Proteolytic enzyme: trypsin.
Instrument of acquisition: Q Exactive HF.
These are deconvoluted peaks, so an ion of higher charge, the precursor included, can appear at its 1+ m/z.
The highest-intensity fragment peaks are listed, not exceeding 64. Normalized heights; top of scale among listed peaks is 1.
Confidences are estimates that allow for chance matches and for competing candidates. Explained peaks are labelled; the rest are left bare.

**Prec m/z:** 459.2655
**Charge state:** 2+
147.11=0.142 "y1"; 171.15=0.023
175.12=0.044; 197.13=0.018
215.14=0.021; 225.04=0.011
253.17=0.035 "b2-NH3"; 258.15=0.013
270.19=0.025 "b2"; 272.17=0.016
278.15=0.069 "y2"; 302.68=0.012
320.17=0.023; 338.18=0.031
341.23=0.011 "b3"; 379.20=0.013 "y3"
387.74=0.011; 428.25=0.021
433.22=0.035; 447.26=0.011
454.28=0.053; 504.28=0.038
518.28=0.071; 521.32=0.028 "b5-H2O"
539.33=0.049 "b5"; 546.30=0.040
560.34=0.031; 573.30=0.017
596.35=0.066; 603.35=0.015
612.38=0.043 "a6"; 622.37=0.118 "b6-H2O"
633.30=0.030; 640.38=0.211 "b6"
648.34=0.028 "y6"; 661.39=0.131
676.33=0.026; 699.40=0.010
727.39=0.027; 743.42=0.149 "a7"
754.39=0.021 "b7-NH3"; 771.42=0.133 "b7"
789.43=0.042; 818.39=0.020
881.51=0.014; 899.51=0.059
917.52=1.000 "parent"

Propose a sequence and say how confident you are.
IRAPTTMK - 99%

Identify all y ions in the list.
y1, y2, y3 and y6.

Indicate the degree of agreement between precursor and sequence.
Referenced to the computed m/z of 459.2655, the error is 0.0 ppm.